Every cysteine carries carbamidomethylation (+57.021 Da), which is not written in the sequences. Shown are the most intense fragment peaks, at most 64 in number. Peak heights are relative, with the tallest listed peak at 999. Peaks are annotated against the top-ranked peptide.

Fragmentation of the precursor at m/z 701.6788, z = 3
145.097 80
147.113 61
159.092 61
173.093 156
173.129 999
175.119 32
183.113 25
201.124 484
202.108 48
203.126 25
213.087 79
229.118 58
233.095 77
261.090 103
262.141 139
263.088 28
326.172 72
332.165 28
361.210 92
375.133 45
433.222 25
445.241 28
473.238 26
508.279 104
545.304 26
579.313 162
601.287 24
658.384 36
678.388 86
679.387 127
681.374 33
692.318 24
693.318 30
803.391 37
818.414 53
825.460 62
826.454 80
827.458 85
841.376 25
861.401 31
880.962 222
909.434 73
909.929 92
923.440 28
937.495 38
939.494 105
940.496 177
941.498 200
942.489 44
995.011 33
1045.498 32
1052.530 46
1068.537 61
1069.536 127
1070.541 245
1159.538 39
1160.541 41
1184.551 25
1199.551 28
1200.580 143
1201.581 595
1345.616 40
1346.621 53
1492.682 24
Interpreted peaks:
- y1, 147.11
- y2, 262.14
- y3, 361.21
- y8, 1045.50
- y9, 1159.54
- y10, 1345.62
- y11, 1492.68
- y12 2+, 803.39
- y14 2+, 909.43
- b2, 173.09
- a2, 145.10
- immonium W, 159.09
- y14 2+ isotope, 909.93
- y9 isotope, 1160.54
- y10 isotope, 1346.62
Peptide call: TALPDLFWNSYDYRVDK
ID confidence: 90%
Lower-ranked matches: none in contention
Calculated mass: 2102.0109 Da; Precursor error: +1.7 ppm; Explained intensity: 16%; Backbone bonds with an ion: 10 of 16; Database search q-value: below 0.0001; Protein match: Uncharacterized protein (Esi_0231_0015, D7FSC2); Position in protein: 74-90; Protein's organism: Ectocarpus siliculosus; Precursor neutral mass: 2102.015 Da; Order taken from the database: T1-A2, P4-D5, S10-R14
Probable second peptide in the scan: TVMENFVAFVDK/2 at m/z 700.35, with b2 201.12, b3 332.17, y4 508.28, y5 579.31, y6 678.39, y8 939.49, y9 1068.54

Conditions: Sampled organism(s): Ectocarpus siliculosus. Sample details: strain: Ec32; material: histones from isolated nuclei; extract: acid-extracted histones, SDS-PAGE gel band, protease digest. Protease: trypsin. Setup: Q Exactive HF-X, HCD.